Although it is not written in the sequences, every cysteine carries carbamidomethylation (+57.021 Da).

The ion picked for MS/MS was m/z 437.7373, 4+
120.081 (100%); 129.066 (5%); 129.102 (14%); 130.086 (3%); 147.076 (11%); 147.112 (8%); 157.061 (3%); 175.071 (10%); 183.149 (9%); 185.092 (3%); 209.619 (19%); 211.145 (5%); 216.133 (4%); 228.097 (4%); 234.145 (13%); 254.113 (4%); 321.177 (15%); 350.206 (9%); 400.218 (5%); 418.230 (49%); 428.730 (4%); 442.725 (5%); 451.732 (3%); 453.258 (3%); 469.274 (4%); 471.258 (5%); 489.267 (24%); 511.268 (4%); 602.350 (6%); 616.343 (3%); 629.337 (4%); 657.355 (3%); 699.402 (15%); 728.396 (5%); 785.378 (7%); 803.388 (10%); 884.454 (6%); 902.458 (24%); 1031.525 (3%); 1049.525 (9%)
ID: SSASTKGPSVFPLAPSSK (99%)
Chemical formula: C77H126N20O26
Calculated mass: 1746.9152 Da
Intensity explained: 90%
Backbone bonds with an ion: 10 of 17
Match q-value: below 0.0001
Source protein: Immunoglobulin gamma-1 heavy chain (P0DOX5)
Location: 118-135
Precursor neutral mass: 1746.920 Da
Order not fixed by the main ion series: A3-S9
Ion assignments: 147.112: y1, 234.145: y2, 321.177: y3, 418.230: y4, 209.619: y4 2+, 489.267: y5, 602.350: y6, 699.402: y7, 350.206: y7 2+, 175.071: b2, 803.388: b9, 902.458: b10, 451.732: b10 2+, 1049.525: b11, 129.102: y1-H2O, 130.086: y1-NH3, 216.133: y2-H2O, 400.218: y4-H2O, 471.258: y5-H2O, 157.061: b2-H2O, 228.097: b3-H2O, 785.378: b9-H2O, 884.454: b10-H2O, 442.725: b10-H2O 2+, 147.076: a2, 183.149: int. PL-CO, 185.092: int. PS, 211.145: int. PL, 120.081: imm F

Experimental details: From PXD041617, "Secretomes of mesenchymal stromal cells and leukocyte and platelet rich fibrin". Sample source (organism): Homo sapiens. The sample: material: L-PRF conditioned medium; extract: conditioned medium, 3 kDa ultrafiltration. The proteins underwent trypsin digestion. The peptide ions were fragmented by HCD; the mass spectrometer was LTQ Orbitrap Elite.